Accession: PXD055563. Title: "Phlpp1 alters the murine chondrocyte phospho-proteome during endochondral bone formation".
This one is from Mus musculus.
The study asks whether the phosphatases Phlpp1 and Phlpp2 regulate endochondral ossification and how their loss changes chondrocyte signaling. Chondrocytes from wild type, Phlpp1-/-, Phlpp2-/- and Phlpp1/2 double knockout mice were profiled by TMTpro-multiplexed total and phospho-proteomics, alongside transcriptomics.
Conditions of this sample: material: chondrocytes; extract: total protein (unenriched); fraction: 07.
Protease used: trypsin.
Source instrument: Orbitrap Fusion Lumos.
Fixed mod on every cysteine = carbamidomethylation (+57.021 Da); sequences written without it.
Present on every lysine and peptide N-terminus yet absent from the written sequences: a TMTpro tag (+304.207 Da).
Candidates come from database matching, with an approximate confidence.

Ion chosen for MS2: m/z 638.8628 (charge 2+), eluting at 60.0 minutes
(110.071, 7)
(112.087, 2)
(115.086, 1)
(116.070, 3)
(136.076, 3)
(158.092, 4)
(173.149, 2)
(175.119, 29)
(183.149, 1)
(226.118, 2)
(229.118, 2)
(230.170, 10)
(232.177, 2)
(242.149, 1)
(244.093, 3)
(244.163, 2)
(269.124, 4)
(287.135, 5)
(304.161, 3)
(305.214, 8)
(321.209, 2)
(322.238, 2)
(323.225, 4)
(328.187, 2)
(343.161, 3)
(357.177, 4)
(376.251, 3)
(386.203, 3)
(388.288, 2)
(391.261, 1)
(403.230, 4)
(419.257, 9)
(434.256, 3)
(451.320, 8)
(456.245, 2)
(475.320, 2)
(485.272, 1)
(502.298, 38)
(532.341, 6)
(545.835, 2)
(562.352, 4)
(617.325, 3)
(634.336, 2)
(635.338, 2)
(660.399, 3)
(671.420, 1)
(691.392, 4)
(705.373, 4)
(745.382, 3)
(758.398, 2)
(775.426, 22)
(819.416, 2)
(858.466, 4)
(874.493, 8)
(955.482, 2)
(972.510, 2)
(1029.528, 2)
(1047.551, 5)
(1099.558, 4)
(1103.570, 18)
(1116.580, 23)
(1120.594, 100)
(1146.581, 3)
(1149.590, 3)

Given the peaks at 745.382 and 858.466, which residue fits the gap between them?
The two peaks differ by 113.084; this matches leucine or isoleucine (L/I), residue mass 113.084.

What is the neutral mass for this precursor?
1275.711 Da, from (m/z − 1.00728) × 2.

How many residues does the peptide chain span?
8 residues in total.

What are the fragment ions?
112.087,immonium R-NH3
158.092,y1-NH3
175.119,y1
287.135,y2-NH3
304.161,y2
305.214,intact tag
328.187,VVE internal
343.161,QDV internal
357.177,LQD internal
386.203,y3-NH3
391.261,a1
403.230,y3
419.257,b1
456.245,LQDV internal
485.272,y4-NH3
502.298,y4
532.341,b2
617.325,y5
660.399,b3
745.382,y6
758.398,b4-NH3
775.426,b4
858.466,y7
874.493,b5

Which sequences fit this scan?
NLQDVVER
How sure: 0.99

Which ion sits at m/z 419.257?
m/z 419.257 is due to b1, that is, the first residue (N), charge 1+.

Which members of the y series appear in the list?
y1, y2, y3, y4, y5, y6 and y7.

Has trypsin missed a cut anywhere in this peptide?
None.

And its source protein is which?
DNA ligase 3 (Lig3, P97386), residues 451 to 458.